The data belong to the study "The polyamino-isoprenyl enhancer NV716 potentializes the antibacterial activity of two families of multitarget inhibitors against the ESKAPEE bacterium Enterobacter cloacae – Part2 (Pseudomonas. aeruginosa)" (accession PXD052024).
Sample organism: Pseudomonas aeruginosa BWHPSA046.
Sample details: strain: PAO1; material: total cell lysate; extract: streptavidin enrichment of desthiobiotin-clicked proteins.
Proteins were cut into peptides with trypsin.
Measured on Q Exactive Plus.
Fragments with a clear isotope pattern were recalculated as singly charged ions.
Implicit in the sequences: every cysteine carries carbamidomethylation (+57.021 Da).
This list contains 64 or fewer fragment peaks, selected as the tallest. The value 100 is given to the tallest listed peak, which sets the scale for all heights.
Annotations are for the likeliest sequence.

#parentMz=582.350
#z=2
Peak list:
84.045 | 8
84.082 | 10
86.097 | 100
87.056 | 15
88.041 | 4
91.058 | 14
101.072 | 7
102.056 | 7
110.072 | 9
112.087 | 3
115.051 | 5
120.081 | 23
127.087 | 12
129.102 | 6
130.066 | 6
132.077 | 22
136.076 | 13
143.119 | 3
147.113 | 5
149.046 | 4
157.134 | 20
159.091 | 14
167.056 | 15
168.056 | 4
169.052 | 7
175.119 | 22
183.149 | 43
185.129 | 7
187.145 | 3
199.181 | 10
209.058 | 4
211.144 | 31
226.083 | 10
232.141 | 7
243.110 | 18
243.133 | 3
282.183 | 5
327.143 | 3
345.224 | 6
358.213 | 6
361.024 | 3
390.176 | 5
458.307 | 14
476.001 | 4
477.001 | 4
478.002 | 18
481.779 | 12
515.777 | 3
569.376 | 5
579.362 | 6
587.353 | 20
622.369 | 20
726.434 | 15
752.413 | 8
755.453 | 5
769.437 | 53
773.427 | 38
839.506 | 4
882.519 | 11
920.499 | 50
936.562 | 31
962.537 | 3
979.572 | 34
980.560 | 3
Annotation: 86.097 immonium L/I; 769.437 y(5); 979.572 y(7); 120.081 immonium F; 175.119 y(1); 622.369 y(4); 157.134 a(2); 136.076 immonium Y; 481.779 y(7)-NH3^2; 882.519 y(6); 752.413 y(5)-NH3; 185.129 b(2); 358.213 int PLF; 282.183 b(3); 112.087 immonium R-NH3; 962.537 y(7)-NH3
Top candidate: ALPLFYLK(carb)R
Estimated confidence: fairly confident, 90%
Could also be: none in contention
PTMs: carbamylation on K8 | Chemical formula: C57H90N14O12 | Calculated monoisotopic mass: 1162.6863 Da | Intensity explained: 39% | Cleavages seen: 5 of 8 | Measured neutral mass: 1162.685 Da | Residues whose order the peaks leave open: A1-L2, Y6-K8